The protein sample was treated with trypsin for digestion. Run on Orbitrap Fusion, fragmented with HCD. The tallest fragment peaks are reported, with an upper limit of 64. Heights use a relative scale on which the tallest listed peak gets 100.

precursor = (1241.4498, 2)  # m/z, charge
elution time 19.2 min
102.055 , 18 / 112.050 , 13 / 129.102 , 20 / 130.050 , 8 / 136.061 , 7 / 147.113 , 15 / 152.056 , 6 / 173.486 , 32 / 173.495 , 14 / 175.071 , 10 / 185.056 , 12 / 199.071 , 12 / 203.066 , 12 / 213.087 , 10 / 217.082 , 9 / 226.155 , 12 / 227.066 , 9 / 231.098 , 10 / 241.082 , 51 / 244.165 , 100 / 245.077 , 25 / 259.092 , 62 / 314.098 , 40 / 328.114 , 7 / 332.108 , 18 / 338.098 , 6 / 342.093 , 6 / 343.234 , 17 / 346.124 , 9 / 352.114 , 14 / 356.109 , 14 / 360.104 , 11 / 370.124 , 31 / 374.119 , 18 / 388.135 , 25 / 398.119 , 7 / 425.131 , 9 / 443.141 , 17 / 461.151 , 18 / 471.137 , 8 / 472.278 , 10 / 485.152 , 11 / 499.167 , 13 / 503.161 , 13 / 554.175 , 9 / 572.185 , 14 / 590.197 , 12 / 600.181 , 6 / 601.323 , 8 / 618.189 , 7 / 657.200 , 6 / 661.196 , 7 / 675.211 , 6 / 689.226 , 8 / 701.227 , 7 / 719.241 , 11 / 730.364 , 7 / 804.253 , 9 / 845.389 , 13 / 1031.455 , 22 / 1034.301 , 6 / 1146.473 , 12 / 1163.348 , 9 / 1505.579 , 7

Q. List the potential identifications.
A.
1) DSEEEEEEDDEDGEDEEEVPK, 99%

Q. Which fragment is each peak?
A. 102.055 is immonium E, 129.102 is y1-H2O, 147.113 is y1, 175.071 is a2, 185.056 is b2-H2O, 203.066 is b2, 226.155 is y2-H2O, 244.165 is y2, 314.098 is b3-H2O, 328.114 is int(SEE-H2O), 332.108 is b3, 342.093 is int(EDD-H2O), 343.234 is y3, 346.124 is int(SEE), 356.109 is int(EED-H2O), 360.104 is int(EDD), 370.124 is int(EEE-H2O), 374.119 is int(EED), 388.135 is int(EEE), 443.141 is b4-H2O, 461.151 is b4, 472.278 is y4, 503.161 is int(EEED), 572.185 is b5-H2O, 590.197 is b5, 601.323 is y5, 701.227 is b6-H2O, 719.241 is b6, 730.364 is y6, 845.389 is y7, 1031.455 is y9, 1146.473 is y10, 1505.579 is y13

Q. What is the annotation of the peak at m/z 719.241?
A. Assignment for m/z 719.241: b6, i.e. the first 6 residues (DSEEEE), charge 1+.

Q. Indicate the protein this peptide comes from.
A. Genetic suppressor element 1 (GSE1, Q14687), residues 1100 to 1120.